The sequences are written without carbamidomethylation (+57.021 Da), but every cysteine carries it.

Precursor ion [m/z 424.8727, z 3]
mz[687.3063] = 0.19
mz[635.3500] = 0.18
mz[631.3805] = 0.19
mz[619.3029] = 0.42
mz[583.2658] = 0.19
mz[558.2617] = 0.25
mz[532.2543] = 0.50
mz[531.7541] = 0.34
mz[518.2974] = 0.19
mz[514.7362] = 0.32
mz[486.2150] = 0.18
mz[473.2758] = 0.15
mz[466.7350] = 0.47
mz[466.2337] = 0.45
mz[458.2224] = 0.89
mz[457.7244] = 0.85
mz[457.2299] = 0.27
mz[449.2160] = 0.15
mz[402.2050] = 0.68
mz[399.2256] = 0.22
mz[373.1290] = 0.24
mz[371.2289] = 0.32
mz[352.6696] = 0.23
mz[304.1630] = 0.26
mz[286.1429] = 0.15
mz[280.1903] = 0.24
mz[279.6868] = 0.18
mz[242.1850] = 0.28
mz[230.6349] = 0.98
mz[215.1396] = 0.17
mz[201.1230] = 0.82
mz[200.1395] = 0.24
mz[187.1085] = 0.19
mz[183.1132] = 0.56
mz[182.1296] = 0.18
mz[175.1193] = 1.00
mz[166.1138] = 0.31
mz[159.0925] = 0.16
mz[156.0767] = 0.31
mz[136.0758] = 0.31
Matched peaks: 156.0767 y1; 373.1290 y3; 486.2150 y4; 583.2658 y5; 200.1395 b2; 182.1296 b2-H2O; 183.1132 b2-NH3
Leading candidate: AKVDEFPLCGH
Confidence: 85%
Close rivals: none found
Modified residues: only the fixed ones
Calculated monoisotopic mass: 1271.5969 Da
Explained intensity: 13%
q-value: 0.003
Protein's organism: Homo sapiens
Precursor neutral mass: 1271.596 Da
Specificity: one end was not made by the enzyme
Residues the ladder does not order: A1-K2, V3-F6, C9-G10

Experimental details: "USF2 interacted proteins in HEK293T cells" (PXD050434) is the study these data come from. Sample from Homo sapiens. The digestion used trypsin. MS/MS on Orbitrap Exploris 240, fragmentation by HCD.